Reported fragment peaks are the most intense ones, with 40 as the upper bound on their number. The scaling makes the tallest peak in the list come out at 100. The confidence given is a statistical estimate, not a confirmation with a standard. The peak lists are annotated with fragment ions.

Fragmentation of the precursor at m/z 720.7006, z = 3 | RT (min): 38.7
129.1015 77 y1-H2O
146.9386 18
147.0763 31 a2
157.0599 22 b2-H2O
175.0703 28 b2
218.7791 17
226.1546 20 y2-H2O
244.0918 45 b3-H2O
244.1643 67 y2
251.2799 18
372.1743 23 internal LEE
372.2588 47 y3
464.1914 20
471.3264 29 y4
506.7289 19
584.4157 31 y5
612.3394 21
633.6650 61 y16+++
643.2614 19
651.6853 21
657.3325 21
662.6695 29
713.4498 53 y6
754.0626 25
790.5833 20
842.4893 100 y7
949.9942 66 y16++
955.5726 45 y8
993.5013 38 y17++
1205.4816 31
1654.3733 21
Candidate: SSSPNM[Oxidation]NKEDVLEELVKPK
Confidence in the match: almost certain, 99%
Modifications: oxidation on M6 | Molecular formula: C91H154N24O34S | Error: +0.9 ppm | Cleavages seen: 9 of 18 | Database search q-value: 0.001 | Protein: Proline-rich protein PRCC (prcc-1, Q18535) | Position in protein: 45-63

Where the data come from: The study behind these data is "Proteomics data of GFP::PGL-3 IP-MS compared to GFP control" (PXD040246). Derived from Caenorhabditis elegans. Sample conditions: material: embryos; treatment: heat stress (26 °C); extract: GFP-Trap immunoprecipitation. Proteolytic enzyme: trypsin. Fragmentation by HCD; spectra measured on Orbitrap Exploris 480.